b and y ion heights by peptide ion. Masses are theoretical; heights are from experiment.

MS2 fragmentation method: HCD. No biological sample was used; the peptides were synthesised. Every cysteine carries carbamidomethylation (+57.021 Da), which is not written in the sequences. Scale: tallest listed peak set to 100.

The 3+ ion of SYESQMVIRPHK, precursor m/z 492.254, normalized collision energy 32
147.113 26 y1
251.103 44 b2
284.172 3 y2
325.708 2 y5²⁺
375.243 5 y6²⁺
380.145 4 b3
381.224 23 y3
440.763 10 y7²⁺
467.177 1 b4
504.792 11 y8²⁺
537.326 32 y4
548.308 59 y9²⁺
612.830 100 y10²⁺
650.410 57 y5
694.361 9 y11²⁺
749.478 50 y6
880.519 52 y7
1008.577 5 y8
1095.609 3 y9

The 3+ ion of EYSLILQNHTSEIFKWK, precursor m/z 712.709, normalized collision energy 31
147.113 67 y1
293.113 20 b2
333.192 59 y2
380.145 9 b3
461.287 15 y3
549.783 9 b9²⁺
588.314 17 y9²⁺
608.355 22 y4
645.336 18 y10²⁺
708.344 9 b12²⁺
709.365 21 y11²⁺
765.907 100 y12²⁺
822.449 57 y13²⁺
838.420 12 b14²⁺
878.991 14 y14²⁺
922.507 32 y15²⁺
937.514 26 y7
1038.562 21 y8
1098.558 13 b9
1175.621 16 y9
1199.605 14 b10
1289.664 11 y10

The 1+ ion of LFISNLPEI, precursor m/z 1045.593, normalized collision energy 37
132.102 2 y1
261.160 100 b2
358.197 48 y3
374.244 12 b3
461.276 5 b4
471.281 3 y4
575.319 13 b5
688.403 4 b6

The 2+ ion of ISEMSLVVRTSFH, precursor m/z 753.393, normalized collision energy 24
156.077 100 y1
201.123 18 b2
303.145 22 y2
330.166 21 b3
390.177 8 y3
461.206 10 b4
491.225 10 y4
523.293 8 y9²⁺
548.238 12 b5
588.813 30 y10²⁺
647.326 38 y5
653.335 50 y11²⁺
661.323 13 b6
696.851 78 y12²⁺
746.394 67 y6
760.391 16 b7
845.463 60 y7
859.459 8 b8
958.547 35 y8
1015.560 17 b9
1045.579 61 y9
1116.608 5 b10
1176.619 19 y10
1203.640 20 b11
1305.662 10 y11
1350.709 78 b12
1392.694 5 y12